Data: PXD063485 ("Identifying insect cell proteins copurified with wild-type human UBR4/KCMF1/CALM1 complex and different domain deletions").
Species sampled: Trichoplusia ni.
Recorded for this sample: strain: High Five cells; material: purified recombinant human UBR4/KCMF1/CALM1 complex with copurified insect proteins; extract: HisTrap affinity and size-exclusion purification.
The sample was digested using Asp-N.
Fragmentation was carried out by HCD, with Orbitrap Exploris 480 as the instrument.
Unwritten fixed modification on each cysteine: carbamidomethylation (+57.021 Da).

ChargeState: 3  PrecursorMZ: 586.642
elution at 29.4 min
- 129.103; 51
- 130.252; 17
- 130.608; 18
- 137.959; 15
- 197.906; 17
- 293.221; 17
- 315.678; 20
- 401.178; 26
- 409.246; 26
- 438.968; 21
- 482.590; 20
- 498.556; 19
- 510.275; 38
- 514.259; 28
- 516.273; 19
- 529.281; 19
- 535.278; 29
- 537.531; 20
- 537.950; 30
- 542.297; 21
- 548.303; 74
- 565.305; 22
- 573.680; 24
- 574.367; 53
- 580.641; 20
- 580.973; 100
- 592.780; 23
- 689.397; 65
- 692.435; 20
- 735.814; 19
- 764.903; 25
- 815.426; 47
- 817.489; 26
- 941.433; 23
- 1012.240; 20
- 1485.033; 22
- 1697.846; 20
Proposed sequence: DERLPQSDKDKRITG 90%
Modified residues: none
Theoretical neutral mass: 1756.9068 Da
Backbone bonds with an ion: 7 of 14
Order not shown by the fragments: E2-R3, P5-Q6, S7-D8, K11-G15
Peak assignments:
- 129.103; 51 ?
- 130.252; 17 ?
- 130.608; 18 ?
- 137.959; 15 ?
- 197.906; 17 ?
- 293.221; 17 ?
- 315.678; 20 ?
- 401.178; 26 b3
- 409.246; 26 y7^2
- 438.968; 21 ?
- 482.590; 20 ?
- 498.556; 19 ?
- 510.275; 38 y9^2
- 514.259; 28 b4
- 516.273; 19 ?
- 529.281; 19 ?
- 535.278; 29 ?
- 537.531; 20 ?
- 537.950; 30 ?
- 542.297; 21 ?
- 548.303; 74 y14^3
- 565.305; 22 y10-H2O^2
- 573.680; 24 ?
- 574.367; 53 y5
- 580.641; 20 prec-H2O^3
- 580.973; 100 prec-NH3^3
- 592.780; 23 b10^2
- 689.397; 65 y6
- 692.435; 20 ?
- 735.814; 19 ?
- 764.903; 25 ?
- 815.426; 47 ?
- 817.489; 26 y7
- 941.433; 23 b8
- 1012.240; 20 ?
- 1485.033; 22 ?
- 1697.846; 20 ?